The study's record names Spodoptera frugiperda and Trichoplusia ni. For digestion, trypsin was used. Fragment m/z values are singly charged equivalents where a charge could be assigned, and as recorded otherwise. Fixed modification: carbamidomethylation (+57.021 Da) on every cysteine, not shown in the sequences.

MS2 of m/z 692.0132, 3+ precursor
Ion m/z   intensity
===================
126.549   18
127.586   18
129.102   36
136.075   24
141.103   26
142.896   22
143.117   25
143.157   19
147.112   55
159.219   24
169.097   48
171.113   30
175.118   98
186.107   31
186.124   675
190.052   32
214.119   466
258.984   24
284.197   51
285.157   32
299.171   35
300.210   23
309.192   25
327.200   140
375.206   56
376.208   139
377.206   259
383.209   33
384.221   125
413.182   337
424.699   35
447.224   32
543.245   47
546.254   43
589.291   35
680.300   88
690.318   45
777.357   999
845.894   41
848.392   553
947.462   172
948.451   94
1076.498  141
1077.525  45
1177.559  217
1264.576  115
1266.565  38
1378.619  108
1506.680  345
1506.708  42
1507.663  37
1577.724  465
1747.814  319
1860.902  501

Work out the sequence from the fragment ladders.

The neutral mass calculated from the precursor m/z 692.0132 and charge 3+ is 2073.018 Da.

y ions read from the C-terminal end; the starting point is water plus a proton (19.018):
y1 175.118: +156.100 = R
y3 383.209: +208.091 = a gap that fits A + H (order open)
y4 543.245: +160.036 = C(+57.02)
y5 680.300: +137.055 = H
y6 777.357: +97.057 = P
y7 848.392: +71.035 = A
y8 947.462: +99.070 = V
y9 1076.498: +129.036 = E
y10 1177.559: +101.061 = T
y11 1264.576: +87.017 = S
y12 1378.619: +114.043 = N
y(n) 1506.680: +128.061 = a gap that fits Q, or A + G (order open)
y(n) 1577.724: +71.044 = A
y(n) 1747.814: +170.090 = a gap that fits A + V, or G + L/I (order open)
y(n) 1860.902: +113.088 = L/I
MH+ minus the last y ion: 213.12 = a gap that fits G + R, or N + V (order open)

b series, reading in from the N-terminus, initial value a proton (1.007):
b2 214.119: +213.112 = a gap that fits G + R, or N + V (order open)
b3 327.200: +113.081 = L/I
b4 384.221: +57.021 = G

The complement of y 1577.724 lies 113.09 from b 384.221: L/I

So far the sequence reads <gap 213.112>LGLA<gap 128.061>NSTEVAPHC<gap 208.091>R, with masses in place of the unread parts. I and L are not distinguished.

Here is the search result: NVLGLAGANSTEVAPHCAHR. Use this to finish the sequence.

- NV: calculated 213.111, observed 213.112
- GA: calculated 128.059, observed 128.061
- AH: calculated 208.096, observed 208.091
Its calculated mass is 2073.017 Da, and the precursor gives 2073.018.

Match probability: 99%
Fragment ions: y6 777.36, a2 186.12, y7 848.39, y18 1860.90, b2 214.12, y15 1577.72, y14 1506.68, y17 1747.81, y10 1177.56, y8 947.46, y9 1076.50, b3 327.20, b4 384.22, y11 1264.58, y12 1378.62, y1 175.12, y5 680.30, internal-LGL 284.20, internal-AP 169.10, y4 543.25, y16^2 845.89, y7^2 424.70, internal-GLAG 299.17, y3 383.21, internal-LG 171.11, internal-AP-28 141.10, internal-LG-28 143.12, b3-18 309.19